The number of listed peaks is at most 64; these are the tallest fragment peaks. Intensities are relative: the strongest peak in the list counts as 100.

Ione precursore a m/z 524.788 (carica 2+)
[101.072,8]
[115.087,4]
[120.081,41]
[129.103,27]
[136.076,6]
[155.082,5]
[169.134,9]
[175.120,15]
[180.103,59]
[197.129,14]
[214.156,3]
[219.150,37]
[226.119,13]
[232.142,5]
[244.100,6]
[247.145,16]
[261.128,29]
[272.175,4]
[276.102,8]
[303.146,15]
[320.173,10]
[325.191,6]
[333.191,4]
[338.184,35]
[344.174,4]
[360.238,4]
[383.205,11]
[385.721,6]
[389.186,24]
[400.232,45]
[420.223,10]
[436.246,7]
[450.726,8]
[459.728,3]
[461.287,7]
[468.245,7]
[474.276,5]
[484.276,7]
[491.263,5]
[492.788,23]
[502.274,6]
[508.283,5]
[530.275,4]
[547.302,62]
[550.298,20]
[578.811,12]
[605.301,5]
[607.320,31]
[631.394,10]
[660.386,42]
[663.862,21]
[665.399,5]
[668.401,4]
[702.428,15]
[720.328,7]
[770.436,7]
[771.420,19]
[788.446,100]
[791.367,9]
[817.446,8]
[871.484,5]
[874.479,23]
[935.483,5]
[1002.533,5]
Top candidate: LM(+15.99)QIFPQR
Match confidence: confident
Mods: oxidation on M2
Elemental formula: C47H77N13O12S
Monoisotopic mass: 1047.5535 Da
Matched intensity: 51%
Backbone bonds with an ion: 6 of 7
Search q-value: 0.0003
Protein: Large ribosomal subunit protein uL13 (rplM, A0A8S0XVB5)
Observed mass: 1047.561 Da
Peak assignments: 788.446 (y6), 547.302 (y4), 400.232 (y3), 660.386 (y5), 120.081 (F immonium), 261.128 (b2), 389.186 (b3), 492.788 (prec-CH4SO++), 771.420 (y6-NH3), 175.120 (y1), 197.129 (b2-CH4SO), 226.119 (internal PQ), 383.205 (y3-NH3), 101.072 (Q immonium), 276.102 (internal M(+15.99)Q), 468.245 (y7++), 436.246 (y7-CH4SO++), 325.191 (b3-CH4SO), 502.274 (b4), 935.483 (y7), 474.276 (a4), 871.484 (y7-CH4SO), 530.275 (y4-NH3), 459.728 (y7-NH3++)

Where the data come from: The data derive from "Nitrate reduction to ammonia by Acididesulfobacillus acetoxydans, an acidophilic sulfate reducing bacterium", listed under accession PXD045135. The sample comes from Acididesulfobacillus acetoxydans. Conditions of this sample: strain: DSM 29876; material: cells; medium: anoxic basal medium with glycerol and yeast extract; time: mid-exponential phase; treatment: sulfate as electron acceptor (20 mM sulfate). Protease used: trypsin. Run on Orbitrap Exploris 480, fragmented with HCD.